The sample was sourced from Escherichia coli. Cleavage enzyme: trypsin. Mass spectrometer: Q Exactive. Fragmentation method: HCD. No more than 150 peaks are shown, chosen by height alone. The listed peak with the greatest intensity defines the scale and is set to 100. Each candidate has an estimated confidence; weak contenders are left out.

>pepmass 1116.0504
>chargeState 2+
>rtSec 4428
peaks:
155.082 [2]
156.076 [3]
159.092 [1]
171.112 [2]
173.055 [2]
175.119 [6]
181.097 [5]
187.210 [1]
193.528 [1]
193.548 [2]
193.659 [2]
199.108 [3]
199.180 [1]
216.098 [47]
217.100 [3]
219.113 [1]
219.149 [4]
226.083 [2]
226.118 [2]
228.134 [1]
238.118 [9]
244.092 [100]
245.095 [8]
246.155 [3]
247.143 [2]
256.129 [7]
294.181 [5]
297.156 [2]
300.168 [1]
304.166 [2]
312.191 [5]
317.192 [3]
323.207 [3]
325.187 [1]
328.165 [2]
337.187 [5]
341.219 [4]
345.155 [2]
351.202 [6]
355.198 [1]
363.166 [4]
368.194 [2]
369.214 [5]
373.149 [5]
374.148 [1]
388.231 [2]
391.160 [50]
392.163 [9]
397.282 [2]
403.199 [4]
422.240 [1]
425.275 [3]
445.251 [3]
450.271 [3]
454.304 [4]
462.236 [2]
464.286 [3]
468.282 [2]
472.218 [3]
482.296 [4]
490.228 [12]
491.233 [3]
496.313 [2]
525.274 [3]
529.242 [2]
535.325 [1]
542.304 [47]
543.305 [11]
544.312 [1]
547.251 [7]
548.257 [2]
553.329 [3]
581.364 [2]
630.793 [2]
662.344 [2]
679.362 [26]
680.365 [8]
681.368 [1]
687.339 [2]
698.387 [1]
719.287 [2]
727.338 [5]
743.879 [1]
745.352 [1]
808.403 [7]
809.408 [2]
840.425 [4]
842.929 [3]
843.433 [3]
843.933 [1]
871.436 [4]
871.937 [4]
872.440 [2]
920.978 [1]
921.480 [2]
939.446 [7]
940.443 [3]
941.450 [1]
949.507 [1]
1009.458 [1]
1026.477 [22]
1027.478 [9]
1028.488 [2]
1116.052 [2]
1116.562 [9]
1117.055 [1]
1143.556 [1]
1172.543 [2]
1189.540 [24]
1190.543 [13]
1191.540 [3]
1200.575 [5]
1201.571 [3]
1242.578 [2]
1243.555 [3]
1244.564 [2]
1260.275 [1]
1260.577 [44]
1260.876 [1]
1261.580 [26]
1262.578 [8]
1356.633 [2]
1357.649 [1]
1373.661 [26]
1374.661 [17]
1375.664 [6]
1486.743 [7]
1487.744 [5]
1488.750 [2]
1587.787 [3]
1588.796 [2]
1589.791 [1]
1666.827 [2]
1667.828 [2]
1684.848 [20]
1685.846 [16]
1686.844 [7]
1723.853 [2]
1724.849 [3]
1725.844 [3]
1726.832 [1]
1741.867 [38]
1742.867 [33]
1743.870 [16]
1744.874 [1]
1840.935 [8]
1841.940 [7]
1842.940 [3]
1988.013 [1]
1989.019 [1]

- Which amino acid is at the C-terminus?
  Arginine [R].

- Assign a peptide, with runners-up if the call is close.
  * (+57.02)-DAFVGPTLIAYSMEHPGAAAR (high, 85%)

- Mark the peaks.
  b2 244.092
b3 391.160
a2 216.098
y6 542.304
y12 1260.577
y17 1741.867
y17 M+1 1742.867
y13 1373.661
y12 M+1 1261.580
y7 679.362
y11 1189.540
y10 1026.477
y16 1684.848
y13 M+1 1374.661
y17 M+2 1743.870
y16 M+1 1685.846
y11 M+1 1190.543
b4 490.228
y6 M+1 543.305
y10 M+1 1027.478
internal-GPT-H2O 238.118
b3 M+1 392.163
y7 M+1 680.365
y18 1840.935
y12 M+2 1262.578
b2 M+1 245.095
y16 M+2 1686.844
y9 939.446
y18 M+1 1841.940
y8 808.403
y14 1486.743
b5 547.251
internal-GPT 256.129
y13 M+2 1375.664
y1 175.119
internal-PTL-H2O 294.181
b3-H2O 373.149
internal-PT-H2O 181.097
b7-H2O 727.338
internal-PTL 312.191
internal-GPTL 369.214
y14 M+1 1487.744
internal-FV-CO 219.149
y17++ 871.436
b8-H2O 840.425
a3 363.166
y17++ M+1 871.937
y16++ M+1 843.433
y11 M+2 1191.540
y18 M+2 1842.940
y3 317.192
y9 M+1 940.443
y17-NH3 1724.849
y5 445.251
internal-PT 199.108
y17-NH3 M+1 1725.844
y12-NH3 1243.555
y16++ 842.929
y15 1587.787
y6-NH3 525.274
b4 M+1 491.233
y2 246.155
internal-PTLI 425.275
a2 M+1 217.100
b4-H2O 472.218
y15 M+1 1588.796
b2-H2O 226.083
y17++ M+2 872.440
y4 388.231
internal-GP 155.082
y12-H2O 1242.578
a4 462.236
internal-PGA 226.118
y18++ M+1 921.480
y16-H2O M+1 1667.828
internal-PT-CO 171.112
internal-FVG 304.166
internal-PTLIA 496.313
y17-H2O 1723.853
y16-H2O 1666.827
y10 M+2 1028.488
internal-PGAA 297.156
y8 M+1 809.408
b1 173.055
y13++ 687.339
b5-H2O 529.242
b5 M+1 548.257
y13-NH3 1356.633
y12-NH3 M+1 1244.564
internal-PGAAA 368.194
parent++ 1116.052
y14 M+2 1488.750
y12++ 630.793
internal-FV 247.143
y17 M+3 1744.874
y18++ 920.978
internal-VGPT 355.198
y3-NH3 300.168
b7 745.352
y15 M+2 1589.791
y16++ M+2 843.933
y10-NH3 1009.458
y6 M+2 544.312
internal-AF 219.113
y7 M+2 681.368
y19 1988.013
y14++ 743.879
y9 M+2 941.450
y19 M+1 1989.019